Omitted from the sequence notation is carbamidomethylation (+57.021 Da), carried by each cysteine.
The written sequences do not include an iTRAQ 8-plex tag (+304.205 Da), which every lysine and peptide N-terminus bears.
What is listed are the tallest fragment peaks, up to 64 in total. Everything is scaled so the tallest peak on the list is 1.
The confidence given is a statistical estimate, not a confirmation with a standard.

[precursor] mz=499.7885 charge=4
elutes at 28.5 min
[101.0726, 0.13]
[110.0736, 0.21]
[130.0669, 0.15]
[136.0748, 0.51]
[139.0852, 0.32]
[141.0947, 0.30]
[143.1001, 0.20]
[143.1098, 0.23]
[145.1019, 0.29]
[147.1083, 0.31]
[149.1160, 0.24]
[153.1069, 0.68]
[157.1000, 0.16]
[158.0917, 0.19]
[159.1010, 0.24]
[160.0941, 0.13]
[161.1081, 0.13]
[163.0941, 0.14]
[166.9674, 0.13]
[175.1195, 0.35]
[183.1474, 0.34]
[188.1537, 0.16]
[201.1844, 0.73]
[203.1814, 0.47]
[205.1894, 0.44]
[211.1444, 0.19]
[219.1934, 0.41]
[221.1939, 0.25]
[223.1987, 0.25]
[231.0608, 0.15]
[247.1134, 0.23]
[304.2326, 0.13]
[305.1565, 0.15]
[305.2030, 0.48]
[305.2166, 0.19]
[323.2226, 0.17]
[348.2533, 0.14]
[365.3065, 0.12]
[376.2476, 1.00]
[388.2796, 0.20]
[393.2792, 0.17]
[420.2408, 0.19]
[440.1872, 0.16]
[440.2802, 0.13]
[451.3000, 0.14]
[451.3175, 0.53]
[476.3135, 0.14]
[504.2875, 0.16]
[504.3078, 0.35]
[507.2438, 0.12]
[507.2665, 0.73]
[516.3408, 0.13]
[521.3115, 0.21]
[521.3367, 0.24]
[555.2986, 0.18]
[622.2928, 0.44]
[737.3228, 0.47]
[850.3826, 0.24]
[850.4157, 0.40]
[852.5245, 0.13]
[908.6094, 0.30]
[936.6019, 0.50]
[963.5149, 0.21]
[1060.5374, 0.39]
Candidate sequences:
1) AQKPLLDDGQFR (confidence 0.99)
Molecular formula: C75[13C]14H146N24[15N]2O25
Theoretical neutral mass: 1995.1363 Da
Mass error: -5.7 ppm
Cleavages seen: 8 of 11
Protein: Carnitine O-palmitoyltransferase 2, mitochondrial (CPT2, A0ABI7ZFN6)
Precursor neutral mass: 1995.125 Da
Residues the ladder does not order: P4-L5, G9-F11
Fragment assignments:
ion	m/z
y1	175.1195
y4	507.2665
y5	622.2928
y6	737.3228
y7	850.4157
y9	1060.5374
b1	376.2476
b2	504.3078
b3	936.6019
y1-NH3	158.0917
y2-NH3	305.1565
a1	348.2533
a2	476.3135
a3	908.6094

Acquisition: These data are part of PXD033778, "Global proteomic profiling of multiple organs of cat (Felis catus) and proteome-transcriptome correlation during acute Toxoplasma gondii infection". The sample analysed here came from Felis catus. Sample conditions: time: 7 days post-infection. Enzymatic digestion was performed using trypsin. Instrument of acquisition: TripleTOF 5600.